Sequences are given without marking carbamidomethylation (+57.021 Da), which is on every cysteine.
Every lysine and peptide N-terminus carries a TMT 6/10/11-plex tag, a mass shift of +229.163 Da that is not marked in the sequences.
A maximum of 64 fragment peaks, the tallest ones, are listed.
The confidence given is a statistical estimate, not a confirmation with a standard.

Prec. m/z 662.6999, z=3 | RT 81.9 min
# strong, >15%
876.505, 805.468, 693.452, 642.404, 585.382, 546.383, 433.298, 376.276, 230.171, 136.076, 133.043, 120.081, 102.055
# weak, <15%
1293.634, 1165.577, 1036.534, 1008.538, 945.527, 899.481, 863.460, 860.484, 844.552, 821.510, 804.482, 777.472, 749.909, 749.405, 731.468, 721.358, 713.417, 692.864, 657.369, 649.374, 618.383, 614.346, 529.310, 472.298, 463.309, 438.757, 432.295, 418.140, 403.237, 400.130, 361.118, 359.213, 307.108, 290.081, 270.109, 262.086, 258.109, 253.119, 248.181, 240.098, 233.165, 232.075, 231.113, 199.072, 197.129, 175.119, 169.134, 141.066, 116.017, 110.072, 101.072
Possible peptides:
1. ELLGYACEQFLGK (secure)
Modifications: only the fixed ones; Formula: C85[13C]8H146N18[15N]2O25S; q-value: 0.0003; Species: Oreochromis niloticus; Observed mass: 1985.078 Da
Marked peaks: 101.072 = imm. Q | 102.055 = imm. E | 120.081 = imm. F | 133.043 = imm. C(cam) | 136.076 = imm. Y | 230.171 = intact tag | 232.075 = int AC | 240.098 = int EQ-H2O | 258.109 = int EQ | 262.086 = int CE-CO | 290.081 = int CE | 359.213 = b1 | 361.118 = int ACE | 376.276 = y1 | 400.130 = int CEQ-H2O | 418.140 = int CEQ | 433.298 = y2 | 472.298 = b2 | 546.383 = y3 | 585.382 = b3 | 642.404 = b4 | 693.452 = y4 | 777.472 = a5 | 804.482 = y5-NH3 | 805.468 = b5 | 821.510 = y5 | 876.505 = b6 | 1008.538 = a7 | 1036.534 = b7 | 1165.577 = b8 | 1293.634 = b9

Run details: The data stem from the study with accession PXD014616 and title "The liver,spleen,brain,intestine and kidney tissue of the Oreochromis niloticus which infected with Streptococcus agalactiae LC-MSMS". The sample was obtained from Oreochromis niloticus niloticus. The sample: fraction: 5. Proteins were digested with trypsin. Peptides were fragmented with HCD and the spectra were recorded on Q Exactive.